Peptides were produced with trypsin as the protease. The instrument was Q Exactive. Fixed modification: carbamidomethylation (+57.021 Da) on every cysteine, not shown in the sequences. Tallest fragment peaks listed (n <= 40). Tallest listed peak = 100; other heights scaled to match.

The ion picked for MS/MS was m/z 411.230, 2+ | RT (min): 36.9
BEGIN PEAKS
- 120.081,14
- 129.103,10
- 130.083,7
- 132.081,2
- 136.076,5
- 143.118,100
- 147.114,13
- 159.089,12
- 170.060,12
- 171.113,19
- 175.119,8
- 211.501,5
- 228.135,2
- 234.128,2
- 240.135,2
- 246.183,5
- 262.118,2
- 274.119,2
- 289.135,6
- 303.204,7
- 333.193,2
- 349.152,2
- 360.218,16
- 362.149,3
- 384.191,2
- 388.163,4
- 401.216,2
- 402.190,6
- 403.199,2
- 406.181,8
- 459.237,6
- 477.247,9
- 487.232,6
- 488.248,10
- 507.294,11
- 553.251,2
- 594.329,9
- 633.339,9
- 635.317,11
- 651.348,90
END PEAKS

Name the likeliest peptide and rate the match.
GLGSFGGVK (secure)

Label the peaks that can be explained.
120.081 imm F, 129.103 y1-18, 143.118 a2, 147.114 y1, 171.113 b2, 228.135 b3, 246.183 y2, 262.118 int FGG, 303.204 y3, 349.152 int GSFG, 507.294 y5, 594.329 y6, 633.339 y7-18, 651.348 y7

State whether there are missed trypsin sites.
None present.

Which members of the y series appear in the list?
y1, y2, y3, y5, y6 and y7.

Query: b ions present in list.
b2 and b3.

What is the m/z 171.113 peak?
The ion b2 gives the peak at m/z 171.113; it corresponds to the first 2 residues (GL), charge 1+.